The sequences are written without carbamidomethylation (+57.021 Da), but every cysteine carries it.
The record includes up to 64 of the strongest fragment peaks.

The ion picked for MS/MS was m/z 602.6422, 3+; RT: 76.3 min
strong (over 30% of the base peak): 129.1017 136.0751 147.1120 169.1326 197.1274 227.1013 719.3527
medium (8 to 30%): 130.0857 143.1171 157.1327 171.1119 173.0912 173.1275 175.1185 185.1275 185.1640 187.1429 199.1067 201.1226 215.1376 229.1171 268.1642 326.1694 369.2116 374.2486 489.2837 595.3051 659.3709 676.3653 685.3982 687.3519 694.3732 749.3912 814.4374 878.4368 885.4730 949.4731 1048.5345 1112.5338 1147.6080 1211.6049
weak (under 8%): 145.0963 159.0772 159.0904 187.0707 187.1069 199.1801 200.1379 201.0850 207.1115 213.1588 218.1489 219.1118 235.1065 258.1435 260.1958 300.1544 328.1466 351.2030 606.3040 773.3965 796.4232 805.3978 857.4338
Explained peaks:
- 147.11: y1 +K
- 218.15: y2 +A
- 374.25: y3 +R
- 749.39: y6 +M(ox)ID
- 878.44: y7 +Q(deam)
- 949.47: y8 +A
- 1112.53: y9 +Y
- 1211.60: y10 +V
- 606.30: y10 2+
- 719.35: y12 2+ +PE
- 805.40: y14 2+ +AT
- 197.13: b2 +PV
- 268.16: b3 +A
- 369.21: b4 +T
- 595.31: b6 +PE
- 694.37: b7 +V
- 857.43: b8 +Y
- 129.10: y1-H2O
- 130.09: y1-NH3
- 200.14: y2-H2O
- 201.12: y2-NH3
- 685.40: y6-CH4SO
- 814.44: y7-CH4SO
- 885.47: y8-CH4SO
- 1048.53: y9-CH4SO
- 1147.61: y10-CH4SO
- 687.35: y12-CH4SO 2+
- 773.40: y14-CH4SO 2+
- 351.20: b4-H2O
- 676.37: b7-H2O
- 169.13: a2
- 143.12: internal VA-CO
- 145.10: internal AT-CO
- 171.11: internal VA
- 173.09: internal AT
- 199.11: internal TP
- 201.09: internal AQ(deam)
- 207.11: internal YA-CO
- 227.10: internal PE
- 229.12: internal EV
- 235.11: internal YA
- 326.17: internal PEV
- 328.15: internal TPE
- 136.08: immonium Y
Candidates:
* PVATPEVYAQ(deam)M(ox)IDRAK [moderate, 70%]
* PVATPEVYAQ(deam)M(ox)LDRAK [very low, 25%]

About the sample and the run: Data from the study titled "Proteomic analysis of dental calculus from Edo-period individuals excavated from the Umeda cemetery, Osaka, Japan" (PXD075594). Experimental condition: organism: Homo sapiens; material: dental calculus (archaeological). Protease for the digest: trypsin. These are HCD spectra acquired on Q Exactive Plus.